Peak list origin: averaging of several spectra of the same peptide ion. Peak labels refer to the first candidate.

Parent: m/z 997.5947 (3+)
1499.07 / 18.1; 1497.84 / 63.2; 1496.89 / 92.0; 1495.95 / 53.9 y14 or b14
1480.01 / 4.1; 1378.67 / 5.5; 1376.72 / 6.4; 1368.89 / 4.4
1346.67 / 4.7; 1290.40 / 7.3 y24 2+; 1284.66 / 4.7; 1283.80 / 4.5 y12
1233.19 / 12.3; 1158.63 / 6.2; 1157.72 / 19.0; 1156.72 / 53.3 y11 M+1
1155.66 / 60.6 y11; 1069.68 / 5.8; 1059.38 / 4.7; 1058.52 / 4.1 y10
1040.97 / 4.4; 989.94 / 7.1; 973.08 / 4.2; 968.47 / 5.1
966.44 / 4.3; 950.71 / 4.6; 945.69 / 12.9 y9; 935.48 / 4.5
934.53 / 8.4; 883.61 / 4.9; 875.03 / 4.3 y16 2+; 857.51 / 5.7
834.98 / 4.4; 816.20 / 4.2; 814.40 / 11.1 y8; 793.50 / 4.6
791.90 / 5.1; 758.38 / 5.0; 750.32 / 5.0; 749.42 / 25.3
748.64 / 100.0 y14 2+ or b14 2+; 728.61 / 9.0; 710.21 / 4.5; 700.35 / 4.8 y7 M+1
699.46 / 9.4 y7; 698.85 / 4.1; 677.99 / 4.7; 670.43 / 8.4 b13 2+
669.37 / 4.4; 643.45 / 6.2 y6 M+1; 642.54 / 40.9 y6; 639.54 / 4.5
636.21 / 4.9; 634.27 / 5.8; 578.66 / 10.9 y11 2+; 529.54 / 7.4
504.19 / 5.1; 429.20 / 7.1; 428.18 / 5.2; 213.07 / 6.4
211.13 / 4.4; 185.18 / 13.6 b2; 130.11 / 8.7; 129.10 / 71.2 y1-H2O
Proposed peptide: LAVKTAAVMLLMPRVIKPIMDGLTPIAK - very high
PTMs: none
Chemical formula: C137H244N34O33S3
Explained intensity: 52%
Protein: PTS system galactitol-specific EIIC component (gatC, P69831)
Position in protein: 249-276
Residues whose order the peaks leave open: L1-A2, V3-K4, T5-M12, R14-I16, L23-K28

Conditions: The specimen is from Escherichia coli. MS2 fragmentation method: HCD. Expect fragment mass errors of up to 0.5 m/z.